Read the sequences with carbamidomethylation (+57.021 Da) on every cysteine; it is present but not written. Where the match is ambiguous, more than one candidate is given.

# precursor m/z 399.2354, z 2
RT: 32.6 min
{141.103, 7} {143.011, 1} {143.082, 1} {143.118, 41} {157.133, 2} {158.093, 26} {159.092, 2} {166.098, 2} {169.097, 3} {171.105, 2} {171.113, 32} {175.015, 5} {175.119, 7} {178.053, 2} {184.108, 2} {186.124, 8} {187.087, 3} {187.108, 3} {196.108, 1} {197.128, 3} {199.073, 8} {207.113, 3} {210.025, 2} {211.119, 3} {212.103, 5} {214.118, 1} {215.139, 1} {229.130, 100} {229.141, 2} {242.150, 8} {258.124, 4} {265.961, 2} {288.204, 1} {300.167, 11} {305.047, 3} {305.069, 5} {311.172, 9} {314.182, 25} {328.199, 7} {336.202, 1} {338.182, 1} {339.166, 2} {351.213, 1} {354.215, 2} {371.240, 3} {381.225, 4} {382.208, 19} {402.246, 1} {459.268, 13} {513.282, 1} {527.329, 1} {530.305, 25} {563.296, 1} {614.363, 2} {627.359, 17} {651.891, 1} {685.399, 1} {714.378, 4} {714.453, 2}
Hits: {"AVPAGNIR": "85%"}
Mods: none; Elemental formula: C34H60N12O10; Monoisotopic mass: 796.4555 Da; Observed mass: 796.456 Da
Annotation: y_1 = 175.119, y_2 = 288.204, y_3 = 402.246, y_4 = 459.268, y_5 = 530.305, y_6 = 627.359, y_6++ = 314.182, b_2 = 171.113, y_1-NH3 = 158.093, y_5-NH3 = 513.282, a_2 = 143.118, int. PA-CO = 141.103, int. PA = 169.097, int. VP = 197.128

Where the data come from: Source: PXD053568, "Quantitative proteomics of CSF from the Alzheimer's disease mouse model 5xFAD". The origin of the sample is Mus musculus. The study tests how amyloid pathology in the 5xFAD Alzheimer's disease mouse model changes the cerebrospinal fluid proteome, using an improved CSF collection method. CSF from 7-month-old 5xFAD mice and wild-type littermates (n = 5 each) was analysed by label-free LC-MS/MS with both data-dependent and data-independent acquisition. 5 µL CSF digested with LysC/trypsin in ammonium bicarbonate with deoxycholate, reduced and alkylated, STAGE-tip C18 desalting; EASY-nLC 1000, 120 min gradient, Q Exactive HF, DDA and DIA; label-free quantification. Sample conditions: material: cerebrospinal fluid. Enzymatic digestion was performed using trypsin. The fragmentation method was HCD, and the measurements were made on Q Exactive HF.